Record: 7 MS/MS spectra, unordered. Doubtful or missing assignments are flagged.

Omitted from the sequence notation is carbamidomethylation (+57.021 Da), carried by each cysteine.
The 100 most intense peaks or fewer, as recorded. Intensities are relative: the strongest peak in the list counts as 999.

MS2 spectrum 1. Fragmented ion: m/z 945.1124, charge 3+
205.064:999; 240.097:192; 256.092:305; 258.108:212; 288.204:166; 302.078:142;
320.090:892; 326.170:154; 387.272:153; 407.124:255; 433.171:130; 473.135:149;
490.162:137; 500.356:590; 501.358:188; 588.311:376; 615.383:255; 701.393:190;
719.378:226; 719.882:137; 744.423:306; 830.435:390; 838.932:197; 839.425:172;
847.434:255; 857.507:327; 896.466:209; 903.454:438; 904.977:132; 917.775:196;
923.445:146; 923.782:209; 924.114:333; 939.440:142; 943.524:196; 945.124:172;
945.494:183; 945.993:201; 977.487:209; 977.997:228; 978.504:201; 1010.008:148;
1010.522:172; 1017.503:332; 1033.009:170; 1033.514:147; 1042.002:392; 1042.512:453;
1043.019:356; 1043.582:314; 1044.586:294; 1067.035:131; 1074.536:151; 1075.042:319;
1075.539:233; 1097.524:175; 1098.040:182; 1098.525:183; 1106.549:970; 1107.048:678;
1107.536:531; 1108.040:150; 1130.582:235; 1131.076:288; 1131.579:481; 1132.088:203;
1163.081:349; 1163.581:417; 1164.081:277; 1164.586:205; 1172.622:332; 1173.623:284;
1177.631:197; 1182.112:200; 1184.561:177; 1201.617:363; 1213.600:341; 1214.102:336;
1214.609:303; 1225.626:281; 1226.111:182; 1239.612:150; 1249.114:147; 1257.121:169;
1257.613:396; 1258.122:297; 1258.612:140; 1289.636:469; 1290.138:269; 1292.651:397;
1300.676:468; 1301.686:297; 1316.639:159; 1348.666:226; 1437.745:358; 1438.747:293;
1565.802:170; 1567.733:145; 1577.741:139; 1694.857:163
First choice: M[Oxidation]GDSTLEEM[Oxidation]IQQHQEWLEDLVIR as its M+1 isotope [almost certain, 99%]
Identified fragments: 288.204 y(2), 387.272 y(3), 500.356 y(4), 615.383 y(5), 744.423 y(6), 857.507 y(7), 1043.582 y(8), 1172.622 y(9), 1300.676 y(10), 1437.745 y(11), 719.378 y(11)++, 1565.802 y(12), 847.434 y(13)++, 977.487 y(15)++, 1042.002 y(16)++, 1106.549 y(17)++, 1163.081 y(18)++, 1213.600 y(19)++, 1257.121 y(20)++, 205.064 b(2), 320.090 b(3), 407.124 b(4), 838.932 y(13)-NH3++, 945.494 y(15)-CH4SO++, 1010.008 y(16)-CH4SO++, 1033.009 y(16)-H2O++, 1074.536 y(17)-CH4SO++, 1097.524 y(17)-H2O++, 1098.040 y(17)-NH3++, 1131.076 y(18)-CH4SO++, 256.092 b(3)-CH4SO, 302.078 b(3)-H2O, 490.162 b(5)-H2O, 923.445 parent-CH4SO+++, 240.097 int(QE-H2O), 258.108 int(QE), 501.358 y(4) 13C, 719.882 y(11)++ 13C, 839.425 y(13)-NH3++ 13C, 923.782 parent-CH4SO+++ 13C, 924.114 parent-CH4SO+++ 13C2, 945.993 y(15)-CH4SO++ 13C, 977.997 y(15)++ 13C, 978.504 y(15)++ 13C2, 1010.522 y(16)-CH4SO++ 13C, 1033.514 y(16)-H2O++ 13C, 1042.512 y(16)++ 13C, 1043.019 y(16)++ 13C2, 1044.586 y(8) 13C, 1075.042 y(17)-CH4SO++ 13C, 1075.539 y(17)-CH4SO++ 13C2, 1098.525 y(17)-NH3++ 13C, 1107.048 y(17)++ 13C, 1107.536 y(17)++ 13C2, 1108.040 y(17)++ 13C3, 1131.579 y(18)-CH4SO++ 13C, 1132.088 y(18)-CH4SO++ 13C2, 1163.581 y(18)++ 13C, 1164.081 y(18)++ 13C2, 1164.586 y(18)++ 13C3, 1173.623 y(9) 13C, 1214.102 y(19)++ 13C, 1214.609 y(19)++ 13C2, 1257.613 y(20)++ 13C, 1258.122 y(20)++ 13C2, 1258.612 y(20)++ 13C3, 1301.686 y(10) 13C, 1438.747 y(11) 13C

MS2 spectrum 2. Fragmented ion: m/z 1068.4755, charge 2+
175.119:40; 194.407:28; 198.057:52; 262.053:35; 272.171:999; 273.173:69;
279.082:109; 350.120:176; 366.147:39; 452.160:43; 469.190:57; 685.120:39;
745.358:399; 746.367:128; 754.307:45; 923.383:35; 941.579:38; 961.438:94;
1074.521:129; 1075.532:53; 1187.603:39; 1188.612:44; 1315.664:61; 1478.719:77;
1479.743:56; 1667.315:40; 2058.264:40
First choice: MM[Oxidation]AFCYQILTDPNFDPR as its M+1 isotope [about even, 50%] or M[Oxidation]MAFCYQILTDPNFDPR as its M+1 isotope [about even, 50%]
Identified fragments (first sequence): 175.119 y(1), 272.171 y(2), 745.358 y(6), 961.438 y(8), 1074.521 y(9), 1187.603 y(10), 1315.664 y(11), 1478.719 y(12), 279.082 b(2), 350.120 b(3), 366.147 int(M[Oxidation]AF), 452.160 int(CYQ), 273.173 y(2) 13C, 746.367 y(6) 13C, 1075.532 y(9) 13C, 1188.612 y(10) 13C, 1479.743 y(12) 13C

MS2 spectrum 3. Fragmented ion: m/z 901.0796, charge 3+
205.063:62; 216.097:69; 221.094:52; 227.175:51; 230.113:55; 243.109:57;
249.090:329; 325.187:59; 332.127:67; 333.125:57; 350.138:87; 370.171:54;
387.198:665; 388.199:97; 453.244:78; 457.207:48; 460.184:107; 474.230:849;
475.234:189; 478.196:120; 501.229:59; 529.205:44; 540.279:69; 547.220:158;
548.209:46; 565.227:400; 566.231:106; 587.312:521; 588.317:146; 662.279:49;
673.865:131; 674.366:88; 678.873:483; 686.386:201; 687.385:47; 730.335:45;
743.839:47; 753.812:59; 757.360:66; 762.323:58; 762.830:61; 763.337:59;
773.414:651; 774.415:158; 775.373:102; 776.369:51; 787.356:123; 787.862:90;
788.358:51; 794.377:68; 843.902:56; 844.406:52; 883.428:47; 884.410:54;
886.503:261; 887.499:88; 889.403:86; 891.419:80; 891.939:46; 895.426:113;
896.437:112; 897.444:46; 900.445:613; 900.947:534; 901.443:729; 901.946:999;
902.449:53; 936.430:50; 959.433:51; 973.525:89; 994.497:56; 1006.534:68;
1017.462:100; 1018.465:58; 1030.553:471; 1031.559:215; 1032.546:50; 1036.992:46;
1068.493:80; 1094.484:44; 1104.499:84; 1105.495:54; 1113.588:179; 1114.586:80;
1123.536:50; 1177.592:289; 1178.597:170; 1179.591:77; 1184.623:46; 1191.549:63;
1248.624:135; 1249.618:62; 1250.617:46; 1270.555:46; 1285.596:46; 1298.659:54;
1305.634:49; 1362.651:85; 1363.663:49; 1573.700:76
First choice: M[Oxidation]TTQSPLNQSSM[Oxidation]NAM[Oxidation]GSLSVLSPDR as its M+1 isotope [almost certain, 98%]
Identified fragments: 387.198 y(3), 474.230 y(4), 587.312 y(5), 686.386 y(6), 773.414 y(7), 886.503 y(8), 973.525 y(9), 1030.553 y(10), 1177.592 y(11), 1248.624 y(12), 1362.651 y(13), 1068.493 y(20)++, 249.090 b(2), 350.138 b(3), 478.196 b(4), 565.227 b(5), 662.279 b(6), 775.373 b(7), 889.403 b(8), 1017.462 b(9), 1104.499 b(10), 1191.549 b(11), 370.171 y(3)-NH3, 457.207 y(4)-NH3, 1113.588 y(11)-CH4SO, 1184.623 y(12)-CH4SO, 1298.659 y(13)-CH4SO, 332.127 b(3)-H2O, 460.184 b(4)-H2O, 501.229 b(5)-CH4SO, 547.220 b(5)-H2O, 548.209 b(5)-NH3, 757.360 b(7)-H2O, 221.094 a(2), 205.063 int(M[Oxidation]G), 216.097 int(QS), 230.113 int(TQ), 243.109 int(NQ), 325.187 int(PLN), 333.125 int(M[Oxidation]NA), 453.244 int(PLNQ), 540.279 int(PLNQS), 388.199 y(3) 13C, 475.234 y(4) 13C, 566.231 b(5) 13C, 588.317 y(5) 13C, 687.385 y(6) 13C, 774.415 y(7) 13C, 776.369 b(7) 13C, 887.499 y(8) 13C, 1018.465 b(9) 13C, 1031.559 y(10) 13C, 1032.546 y(10) 13C2, 1105.495 b(10) 13C, 1114.586 y(11)-CH4SO 13C, 1178.597 y(11) 13C, 1179.591 y(11) 13C2, 1249.618 y(12) 13C, 1250.617 y(12) 13C2, 1363.663 y(13) 13C

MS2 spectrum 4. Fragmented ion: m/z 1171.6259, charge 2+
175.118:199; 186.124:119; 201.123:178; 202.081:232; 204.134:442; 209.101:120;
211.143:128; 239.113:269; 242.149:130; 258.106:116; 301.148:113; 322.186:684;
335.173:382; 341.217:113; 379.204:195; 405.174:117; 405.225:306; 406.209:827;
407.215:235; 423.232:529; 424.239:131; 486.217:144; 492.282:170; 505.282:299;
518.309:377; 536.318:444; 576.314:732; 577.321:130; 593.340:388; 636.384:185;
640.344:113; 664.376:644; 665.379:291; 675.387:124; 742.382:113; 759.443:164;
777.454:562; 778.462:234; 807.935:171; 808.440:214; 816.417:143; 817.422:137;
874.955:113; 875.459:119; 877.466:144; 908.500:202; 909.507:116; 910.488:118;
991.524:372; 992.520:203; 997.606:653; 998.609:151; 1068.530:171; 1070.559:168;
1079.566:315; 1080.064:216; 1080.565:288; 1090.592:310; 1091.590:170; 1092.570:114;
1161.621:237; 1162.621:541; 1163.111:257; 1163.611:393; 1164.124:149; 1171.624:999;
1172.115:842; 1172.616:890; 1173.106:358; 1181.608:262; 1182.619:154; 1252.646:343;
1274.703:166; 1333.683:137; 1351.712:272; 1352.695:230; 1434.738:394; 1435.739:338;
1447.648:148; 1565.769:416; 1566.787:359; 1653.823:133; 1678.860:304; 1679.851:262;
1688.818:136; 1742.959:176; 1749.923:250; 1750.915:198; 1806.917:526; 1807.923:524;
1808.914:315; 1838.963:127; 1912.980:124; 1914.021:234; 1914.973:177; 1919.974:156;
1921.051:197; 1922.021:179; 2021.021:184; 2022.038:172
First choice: LAHTLGALMCLAVNTTVAVAMGK [almost certain, 99%]
Identified fragments: 204.134 y(2), 335.173 y(3), 406.209 y(4), 505.282 y(5), 576.314 y(6), 675.387 y(7), 877.466 y(9), 991.524 y(10), 1090.592 y(11), 1161.621 y(12), 1274.703 y(13), 1434.738 y(14), 1565.769 y(15), 1678.860 y(16), 1749.923 y(17), 1806.917 y(18), 1919.974 y(19), 2021.021 y(20), 1079.566 y(21)++, 322.186 b(3), 423.232 b(4), 536.318 b(5), 593.340 b(6), 664.376 b(7), 777.454 b(8), 908.500 b(9), 1068.530 b(10), 1181.608 b(11), 1252.646 b(12), 1351.712 b(13), 186.124 y(2)-H2O, 1070.559 y(21)-H2O++, 405.225 b(4)-H2O, 518.309 b(5)-H2O, 759.443 b(8)-H2O, 1333.683 b(13)-H2O, 874.955 b(17)-H2O++, 910.488 b(18)-H2O++, 636.384 a(7), 1162.621 parent-H2O++, 1171.624 parent++, 201.123 int(TV), 209.101 int(AH), 239.113 int(HT), 242.149 int(LGA), 341.217 int(VAVA), 407.215 y(4) 13C, 424.239 b(4) 13C, 577.321 y(6) 13C, 665.379 b(7) 13C, 778.462 b(8) 13C, 875.459 b(17)-H2O++ 13C, 909.507 b(9) 13C, 992.520 y(10) 13C, 1080.064 y(21)++ 13C, 1080.565 y(21)++ 13C2, 1091.590 y(11) 13C, 1163.111 parent-H2O++ 13C, 1163.611 parent-H2O++ 13C2, 1164.124 parent-H2O++ 13C3, 1172.115 parent++ 13C, 1172.616 parent++ 13C2, 1173.106 parent++ 13C3, 1182.619 b(11) 13C, 1352.695 b(13) 13C, 1435.739 y(14) 13C, 1566.787 y(15) 13C, 1679.851 y(16) 13C, 1750.915 y(17) 13C, 1807.923 y(18) 13C, 1808.914 y(18) 13C2, 2022.038 y(20) 13C

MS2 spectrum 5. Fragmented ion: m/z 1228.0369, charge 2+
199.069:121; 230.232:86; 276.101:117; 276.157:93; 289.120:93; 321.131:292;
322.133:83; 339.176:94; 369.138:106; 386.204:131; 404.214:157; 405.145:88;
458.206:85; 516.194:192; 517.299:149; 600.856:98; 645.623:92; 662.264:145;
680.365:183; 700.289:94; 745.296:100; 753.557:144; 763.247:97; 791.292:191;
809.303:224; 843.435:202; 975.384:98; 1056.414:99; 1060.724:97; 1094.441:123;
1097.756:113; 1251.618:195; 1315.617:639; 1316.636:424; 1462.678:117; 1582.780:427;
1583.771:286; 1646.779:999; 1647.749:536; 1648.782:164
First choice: no reliable match

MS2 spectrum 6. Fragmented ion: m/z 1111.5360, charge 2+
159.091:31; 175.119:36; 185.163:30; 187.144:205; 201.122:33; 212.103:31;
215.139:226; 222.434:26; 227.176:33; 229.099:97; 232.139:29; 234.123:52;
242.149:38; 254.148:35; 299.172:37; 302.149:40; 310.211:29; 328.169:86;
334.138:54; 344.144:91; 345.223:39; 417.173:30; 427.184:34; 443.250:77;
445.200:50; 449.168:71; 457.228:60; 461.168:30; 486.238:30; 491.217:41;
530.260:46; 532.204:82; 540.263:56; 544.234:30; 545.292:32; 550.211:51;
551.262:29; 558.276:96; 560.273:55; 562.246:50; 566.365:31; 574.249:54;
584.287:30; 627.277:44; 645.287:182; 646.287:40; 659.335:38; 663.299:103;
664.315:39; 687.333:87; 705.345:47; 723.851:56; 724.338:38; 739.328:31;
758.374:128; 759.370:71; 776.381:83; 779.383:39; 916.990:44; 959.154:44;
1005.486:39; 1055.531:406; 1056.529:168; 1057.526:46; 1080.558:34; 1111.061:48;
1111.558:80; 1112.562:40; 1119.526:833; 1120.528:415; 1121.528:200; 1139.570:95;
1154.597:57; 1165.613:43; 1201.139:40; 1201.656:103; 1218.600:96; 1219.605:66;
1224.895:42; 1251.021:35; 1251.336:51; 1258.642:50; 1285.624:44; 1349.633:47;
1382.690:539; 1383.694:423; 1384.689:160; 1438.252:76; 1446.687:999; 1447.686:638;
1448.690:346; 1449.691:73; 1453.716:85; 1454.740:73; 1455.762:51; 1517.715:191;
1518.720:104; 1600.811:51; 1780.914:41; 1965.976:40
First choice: TLLDDFAPMVPQLCEM[Oxidation]LGR [almost certain, 99%]
Identified fragments: 175.119 y(1), 232.139 y(2), 345.223 y(3), 1119.526 y(9), 560.273 y(9)++, 1218.600 y(10), 1349.633 y(11), 1446.687 y(12), 723.851 y(12)++, 1517.715 y(13), 215.139 b(2), 443.250 b(4), 558.276 b(5), 705.345 b(6), 776.381 b(7), 1055.531 y(9)-CH4SO, 551.262 y(9)-H2O++, 1154.597 y(10)-CH4SO, 1285.624 y(11)-CH4SO, 1382.690 y(12)-CH4SO, 1453.716 y(13)-CH4SO, 1600.811 y(14)-CH4SO, 310.211 b(3)-H2O, 540.263 b(5)-H2O, 687.333 b(6)-H2O, 758.374 b(7)-H2O, 187.144 a(2), 227.176 int(LL), 229.099 int(PM), 242.149 int(QL), 328.169 int(PMV), 334.138 int(DFA), 344.144 int(LDD), 449.168 int(DDFA), 457.228 int(LLDD), 491.217 int(LDDF), 759.370 b(7)-H2O 13C, 1056.529 y(9)-CH4SO 13C, 1057.526 y(9)-CH4SO 13C2, 1120.528 y(9) 13C, 1121.528 y(9) 13C2, 1219.605 y(10) 13C, 1383.694 y(12)-CH4SO 13C, 1384.689 y(12)-CH4SO 13C2, 1447.686 y(12) 13C, 1448.690 y(12) 13C2, 1449.691 y(12) 13C3, 1454.740 y(13)-CH4SO 13C, 1455.762 y(13)-CH4SO 13C2, 1518.720 y(13) 13C

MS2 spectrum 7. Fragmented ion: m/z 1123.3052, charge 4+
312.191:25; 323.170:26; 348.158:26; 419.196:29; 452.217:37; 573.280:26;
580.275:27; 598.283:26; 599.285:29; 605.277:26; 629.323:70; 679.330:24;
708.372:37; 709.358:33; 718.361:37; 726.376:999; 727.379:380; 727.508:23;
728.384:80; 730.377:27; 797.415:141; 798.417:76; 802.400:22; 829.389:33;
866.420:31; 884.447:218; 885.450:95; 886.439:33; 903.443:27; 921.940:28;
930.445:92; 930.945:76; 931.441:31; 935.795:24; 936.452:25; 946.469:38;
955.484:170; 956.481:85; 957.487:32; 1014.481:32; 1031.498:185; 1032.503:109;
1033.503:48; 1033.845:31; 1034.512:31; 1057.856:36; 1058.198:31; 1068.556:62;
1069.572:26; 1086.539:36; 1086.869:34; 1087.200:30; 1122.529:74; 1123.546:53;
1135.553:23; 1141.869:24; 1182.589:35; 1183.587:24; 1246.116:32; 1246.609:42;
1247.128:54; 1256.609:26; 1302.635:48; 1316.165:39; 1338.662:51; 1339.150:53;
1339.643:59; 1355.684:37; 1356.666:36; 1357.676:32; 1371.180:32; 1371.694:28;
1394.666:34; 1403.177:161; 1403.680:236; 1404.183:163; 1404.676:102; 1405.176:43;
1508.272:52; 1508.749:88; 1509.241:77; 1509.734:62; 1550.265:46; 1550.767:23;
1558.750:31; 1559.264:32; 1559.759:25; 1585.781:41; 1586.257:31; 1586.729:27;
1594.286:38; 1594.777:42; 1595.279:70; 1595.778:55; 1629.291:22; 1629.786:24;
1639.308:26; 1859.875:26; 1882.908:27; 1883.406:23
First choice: NPQQHLNAQPQVTM[Oxidation]QQPAVHVQGQEPLTASM[Oxidation]LASAPPQEQK as its M+1 isotope [almost certain, 98%]
Identified fragments: 629.323 y(5), 726.376 y(6), 797.415 y(7), 884.447 y(8), 955.484 y(9), 1068.556 y(10), 1302.635 y(12), 605.277 b(5), 718.361 b(6), 903.443 b(8), 452.217 b(8)++, 1031.498 b(9), 1256.609 b(11), 1355.684 b(12), 802.400 b(14)++, 866.420 b(15)++, 1859.875 b(16), 930.445 b(16)++, 1014.481 b(18)++, 1246.116 b(22)++, 1338.662 b(24)++, 1403.177 b(25)++, 935.795 b(25)+++, 1508.272 b(27)++, 1558.750 b(28)++, 1594.286 b(29)++, 708.372 y(6)-H2O, 709.358 y(6)-NH3, 1356.666 y(13)-NH3, 1371.180 y(26)-NH3++, 1508.749 y(28)-NH3++, 1585.781 b(14)-H2O, 1586.729 b(14)-NH3, 921.940 b(16)-NH3++, 1394.666 b(25)-NH3++, 1550.265 b(28)-NH3++, 1629.291 b(30)-NH3++, 312.191 int(PLT), 323.170 int(PPQ), 348.158 int(VTM[Oxidation]), 419.196 int(ASM[Oxidation]L), 580.275 int(PPQEQ), 727.379 y(6) 13C, 728.384 y(6) 13C2, 798.417 y(7) 13C, 885.450 y(8) 13C, 886.439 y(8) 13C2, 930.945 b(16)++ 13C, 931.441 b(16)++ 13C2, 956.481 y(9) 13C, 957.487 y(9) 13C2, 1032.503 b(9) 13C, 1033.503 b(9) 13C2, 1034.512 b(9) 13C3, 1069.572 y(10) 13C, 1246.609 b(22)++ 13C, 1247.128 b(22)++ 13C2, 1339.150 b(24)++ 13C, 1339.643 b(24)++ 13C2, 1357.676 y(13)-NH3 13C, 1371.694 y(26)-NH3++ 13C, 1403.680 b(25)++ 13C, 1404.183 b(25)++ 13C2, 1404.676 b(25)++ 13C3, 1509.241 y(28)-NH3++ 13C, 1509.734 y(28)-NH3++ 13C2, 1550.767 b(28)-NH3++ 13C, 1559.264 b(28)++ 13C, 1559.759 b(28)++ 13C2, 1594.777 b(29)++ 13C, 1595.279 b(29)++ 13C2, 1595.778 b(29)++ 13C3, 1629.786 b(30)-NH3++ 13C

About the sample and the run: Organism: Homo sapiens. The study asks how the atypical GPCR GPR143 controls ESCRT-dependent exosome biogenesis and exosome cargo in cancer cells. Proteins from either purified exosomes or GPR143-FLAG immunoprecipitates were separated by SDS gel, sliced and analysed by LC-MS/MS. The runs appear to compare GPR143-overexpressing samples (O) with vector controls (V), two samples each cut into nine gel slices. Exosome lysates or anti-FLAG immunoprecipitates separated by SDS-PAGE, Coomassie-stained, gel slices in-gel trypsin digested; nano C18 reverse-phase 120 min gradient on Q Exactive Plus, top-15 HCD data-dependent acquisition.